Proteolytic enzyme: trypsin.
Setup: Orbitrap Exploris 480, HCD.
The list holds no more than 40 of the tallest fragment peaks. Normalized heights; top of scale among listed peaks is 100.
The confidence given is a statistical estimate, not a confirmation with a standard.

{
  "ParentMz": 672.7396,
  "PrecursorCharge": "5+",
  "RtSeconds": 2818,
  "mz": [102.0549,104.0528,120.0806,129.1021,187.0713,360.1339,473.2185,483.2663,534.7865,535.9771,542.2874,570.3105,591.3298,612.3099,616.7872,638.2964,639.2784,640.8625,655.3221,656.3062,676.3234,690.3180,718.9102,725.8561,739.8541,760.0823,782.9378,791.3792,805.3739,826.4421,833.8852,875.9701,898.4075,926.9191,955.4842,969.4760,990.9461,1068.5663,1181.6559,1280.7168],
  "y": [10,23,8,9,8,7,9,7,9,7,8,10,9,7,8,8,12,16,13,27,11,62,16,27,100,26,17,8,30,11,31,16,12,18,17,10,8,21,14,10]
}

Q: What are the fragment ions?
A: 483.2663 y(4); 612.3099 y(5); 826.4421 y(7); 955.4842 y(8); 1068.5663 y(9); 534.7865 y(9)²⁺; 1181.6559 y(10); 591.3298 y(10)²⁺; 1280.7168 y(11); 640.8625 y(11)²⁺; 718.9102 y(13)²⁺; 782.9378 y(15)²⁺; 875.9701 y(17)²⁺; 690.3180 b(6); 616.7872 b(11)²⁺; 739.8541 b(13)²⁺; 805.3739 b(14)²⁺; 833.8852 b(15)²⁺; 898.4075 b(16)²⁺; 926.9191 b(17)²⁺; 990.9461 b(19)²⁺; 129.1021 y(1)-H2O; 187.0713 internal GE; 102.0549 Imm-E; 104.0528 Imm-M; 120.0806 Imm-F

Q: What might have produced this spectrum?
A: ASRPYDVDRDGFVMGEGAGVVILETLEHAQK
Chance of being right: 0.99

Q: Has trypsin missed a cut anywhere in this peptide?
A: The sequence shows 1: after R9.

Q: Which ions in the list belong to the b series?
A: b6, b11, b13, b14, b15, b16, b17 and b19.